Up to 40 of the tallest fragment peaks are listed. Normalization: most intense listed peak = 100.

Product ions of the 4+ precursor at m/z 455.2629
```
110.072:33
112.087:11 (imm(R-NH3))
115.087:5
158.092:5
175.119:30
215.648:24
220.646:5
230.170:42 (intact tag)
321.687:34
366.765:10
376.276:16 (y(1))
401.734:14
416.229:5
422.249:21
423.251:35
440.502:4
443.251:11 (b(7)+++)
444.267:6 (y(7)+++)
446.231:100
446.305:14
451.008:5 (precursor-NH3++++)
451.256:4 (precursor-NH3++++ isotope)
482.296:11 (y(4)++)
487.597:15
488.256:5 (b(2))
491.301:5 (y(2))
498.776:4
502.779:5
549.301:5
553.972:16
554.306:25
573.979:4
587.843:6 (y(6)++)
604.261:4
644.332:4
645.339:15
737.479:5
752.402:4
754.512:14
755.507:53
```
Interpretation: (tmt)-EERPNK(tmt)DDK(tmt)
Posterior probability: 90%
Chemical formula: C69[13C]12H135N18[15N]3O25
Error: -1.5 ppm
Cleavages seen: 5 of 8
Protein match: THO complex subunit 2 (Thoc2, A0A0G2K8V3)
Protein positions: 1305-1313
Neutral mass: 1817.022 Da
Order not shown by the fragments: E1-E2, P4-N5, K6-D7

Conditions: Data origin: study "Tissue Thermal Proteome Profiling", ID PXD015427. The sample originates from Rattus norvegicus. Protease: trypsin. The spectra come from Q Exactive, and fragmentation was by HCD.